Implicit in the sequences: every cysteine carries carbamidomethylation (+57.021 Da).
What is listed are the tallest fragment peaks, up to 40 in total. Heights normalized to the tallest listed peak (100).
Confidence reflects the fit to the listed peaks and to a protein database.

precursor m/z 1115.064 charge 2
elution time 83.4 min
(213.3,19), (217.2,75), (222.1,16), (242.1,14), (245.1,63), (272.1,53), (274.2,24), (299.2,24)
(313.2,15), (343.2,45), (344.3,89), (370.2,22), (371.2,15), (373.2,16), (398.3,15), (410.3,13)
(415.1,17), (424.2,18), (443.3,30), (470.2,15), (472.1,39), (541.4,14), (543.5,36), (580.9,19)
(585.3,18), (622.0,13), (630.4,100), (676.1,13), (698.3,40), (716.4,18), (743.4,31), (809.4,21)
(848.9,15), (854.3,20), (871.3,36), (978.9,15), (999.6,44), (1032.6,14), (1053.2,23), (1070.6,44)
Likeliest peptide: MLVVGSELQSDAQQLSAEAPR, very high
Modifications: none
Chemical formula: C93H157N27O34S
Calculated mass: 2228.1107 Da
Matched intensity: 63%
Bond coverage: 13 of 20
Taxon: Mus musculus
Order not fixed by the main ion series: M1-L2, G5-E7, L8-D11, P20-R21
Annotated peaks:
y6	630.4
b3	344.3
a2	217.2
b2	245.1
y2	272.1
y3	343.2
y10	1070.6
y9	999.6
b7-H2O	698.3
y4	472.1
y5	543.5
y8	871.3
y7	743.4
b4	443.3
b7	716.4

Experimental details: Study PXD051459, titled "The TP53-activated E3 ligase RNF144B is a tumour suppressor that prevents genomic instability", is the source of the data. The sample analysed here came from Mus musculus. The peptides come from proteins digested with trypsin. Spectra were recorded on Orbitrap Eclipse using HCD fragmentation. Fragments were measured at unit resolution, so match them within 0.5 m/z.